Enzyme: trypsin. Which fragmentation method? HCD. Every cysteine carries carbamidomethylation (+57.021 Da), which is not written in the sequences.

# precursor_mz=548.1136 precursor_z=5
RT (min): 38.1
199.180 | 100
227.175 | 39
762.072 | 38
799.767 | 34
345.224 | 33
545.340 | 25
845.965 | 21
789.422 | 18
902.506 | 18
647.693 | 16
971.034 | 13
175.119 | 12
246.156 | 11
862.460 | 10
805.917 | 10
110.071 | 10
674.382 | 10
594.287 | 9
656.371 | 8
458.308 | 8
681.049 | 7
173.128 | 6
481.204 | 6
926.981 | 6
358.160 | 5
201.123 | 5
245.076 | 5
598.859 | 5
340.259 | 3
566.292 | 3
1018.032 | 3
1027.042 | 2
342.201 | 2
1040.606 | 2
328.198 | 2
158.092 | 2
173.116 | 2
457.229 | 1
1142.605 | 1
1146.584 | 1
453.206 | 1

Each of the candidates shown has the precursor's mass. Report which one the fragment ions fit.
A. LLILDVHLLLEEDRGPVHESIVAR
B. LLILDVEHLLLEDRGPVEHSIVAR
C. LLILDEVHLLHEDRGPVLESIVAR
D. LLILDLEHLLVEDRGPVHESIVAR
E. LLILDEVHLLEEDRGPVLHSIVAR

C; LLILDEVHLLHEDRGPVLESIVAR. Ion types: b and y; matched: 12 for A, 16 for B, 20 for C, 12 for D and 16 for E.

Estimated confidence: secure
Fragment assignments: 110.07 immonium H | 158.09 y1-NH3 | 173.12 y3++ | 173.13 int. SI-CO | 175.12 y1 | 199.18 a2 | 201.12 int. SI | 227.18 b2 | 245.08 int. DE | 246.16 y2 | 328.20 y3-NH3 | 340.26 b3 | 342.20 int. ILD | 345.22 y3 | 358.16 int. LDE | 457.23 int. LDEV | 458.31 y4 | 481.20 int. DEVH | 545.34 y5 | 598.86 y11++ | 647.69 y17+++ | 656.37 y12++ | 674.38 y6 | 762.07 y20+++ | 789.42 y14++ | 799.77 y21+++ | 845.97 y15++ | 902.51 y16++ | 971.03 y17++ | 1040.61 y10 | 1142.61 y20++